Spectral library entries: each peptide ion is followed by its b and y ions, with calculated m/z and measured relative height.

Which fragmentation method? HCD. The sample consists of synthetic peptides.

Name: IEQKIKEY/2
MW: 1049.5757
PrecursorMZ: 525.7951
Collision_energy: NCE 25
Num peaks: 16
182.08 100 y(1)
243.13 53 b(2)
311.12 11 y(2)
371.19 13 b(3)
404.73 42 y(6)^2
435.26 64 b(7)^2
439.22 19 y(3)
469.25 40 y(7)^2
499.29 6 b(4)
552.30 17 y(4)
612.37 24 b(5)
680.40 29 y(5)
740.47 24 b(6)
808.46 64 y(6)
869.51 21 b(7)
937.50 32 y(7)

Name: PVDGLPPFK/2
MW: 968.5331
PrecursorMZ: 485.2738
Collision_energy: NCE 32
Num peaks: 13
147.11 9 y(1)
197.13 21 b(2)
294.18 4 y(2)
312.16 11 b(3)
369.18 9 b(4)
391.23 10 y(3)
482.26 9 b(5)
488.29 100 y(4)
579.31 5 b(6)
601.37 2 y(5)
658.39 16 y(6)
773.42 63 y(7)
872.49 26 y(8)

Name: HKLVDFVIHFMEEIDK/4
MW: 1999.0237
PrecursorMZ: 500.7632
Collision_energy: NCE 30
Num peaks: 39
147.11 49 y(1)
239.66 18 b(4)^2
262.14 59 y(2)
266.16 31 b(2)
297.17 53 b(5)^2
363.88 37 b(9)^3
370.71 24 b(6)^2
375.22 29 y(3)
379.25 24 b(3)
412.90 16 b(10)^3
420.24 22 b(7)^2
456.21 12 y(7)^2
469.90 6 y(11)^3
476.78 16 b(8)^2
478.31 22 b(4)
499.60 12 b(12)^3
504.27 29 y(4)
524.74 100 y(8)^2
542.61 6 b(13)^3
545.31 88 b(9)^2
581.28 69 y(9)^2
593.34 22 b(5)
618.85 29 b(10)^2
621.66 2 y(15)^3
630.82 63 y(10)^2
633.31 53 y(5)
684.37 14 b(11)^2
704.35 57 y(11)^2
740.41 20 b(6)
748.89 31 b(12)^2
761.87 37 y(12)^2
764.35 69 y(6)
813.41 47 b(13)^2
839.48 22 b(7)
869.95 4 b(14)^2
911.42 67 y(7)
952.56 27 b(8)
1048.48 22 y(8)
1161.56 8 y(9)

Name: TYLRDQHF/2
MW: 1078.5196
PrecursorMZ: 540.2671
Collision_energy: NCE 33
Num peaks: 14
166.09 9 y(1)
265.12 18 b(2)
303.15 24 y(2)
408.21 7 y(6)^2
431.20 7 y(3)
457.73 25 b(7)^2
489.74 8 y(7)^2
534.30 7 b(4)
649.33 68 b(5)
702.33 10 y(5)
777.39 100 b(6)
815.42 39 y(6)
914.45 18 b(7)
978.48 8 y(7)

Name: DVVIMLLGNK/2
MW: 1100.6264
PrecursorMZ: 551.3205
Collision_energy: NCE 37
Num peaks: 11
147.11 12 y(1)
215.10 100 b(2)
261.16 18 y(2)
314.17 35 b(3)
318.18 45 y(3)
427.26 6 b(4)
431.26 43 y(4)
544.35 28 y(5)
675.39 51 y(6)
788.47 39 y(7)
887.54 20 y(8)